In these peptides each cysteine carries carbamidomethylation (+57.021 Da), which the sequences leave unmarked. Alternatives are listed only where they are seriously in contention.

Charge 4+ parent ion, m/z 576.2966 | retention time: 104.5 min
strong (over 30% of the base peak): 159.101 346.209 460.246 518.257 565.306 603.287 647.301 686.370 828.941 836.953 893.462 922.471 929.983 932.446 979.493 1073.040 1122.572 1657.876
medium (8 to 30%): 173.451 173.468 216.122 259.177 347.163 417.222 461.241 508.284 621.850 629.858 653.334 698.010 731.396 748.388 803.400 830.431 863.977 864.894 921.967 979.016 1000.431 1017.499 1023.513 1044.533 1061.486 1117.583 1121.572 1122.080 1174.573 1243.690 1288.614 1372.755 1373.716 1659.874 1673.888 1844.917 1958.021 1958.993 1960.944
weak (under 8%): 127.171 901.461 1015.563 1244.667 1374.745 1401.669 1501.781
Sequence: QISDGEREELNLTANRLMGR, 0.99
Mods: none
Cleavages seen: 14 of 19
Residues the ladder does not order: Q1-I2, L12-R16
Assigned peaks: 647.30 c6, 346.21 c3, 979.49 z17 2+, 828.94 z14 2+, 922.47 c16 2+, 686.37 z12 2+, 932.45 c8, 1073.04 c19 2+, 565.31 z10 2+, 460.25 z4, 159.10 z1, 518.26 c5, 1657.88 z14+H, 893.46 z15 2+, 461.24 c4, 1174.57 c10, 979.02 c17 2+, 803.40 c7, 347.16 z3, 621.85 z11 2+, 1061.49 c9, 508.28 z9 2+, 921.97 z16 2+, 1044.53 c18 2+, 216.12 z2, 1288.61 c11, 653.33 z17 3+, 1243.69 z11+H, 259.18 c2, 731.40 z6+H, 1501.78 z13+H, 1015.56 z9

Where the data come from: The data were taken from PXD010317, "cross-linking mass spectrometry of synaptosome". Source species: Mus musculus. Sample conditions: run type: fraction series; strain: C57BL/6; material: cerebellum; extract: synaptosome fraction; treatment: DSSO cross-linking; fraction: SCX fraction 19. Proteins were subjected to digestion with trypsin. Instrument = LTQ Orbitrap Elite; fragmentation = ETD.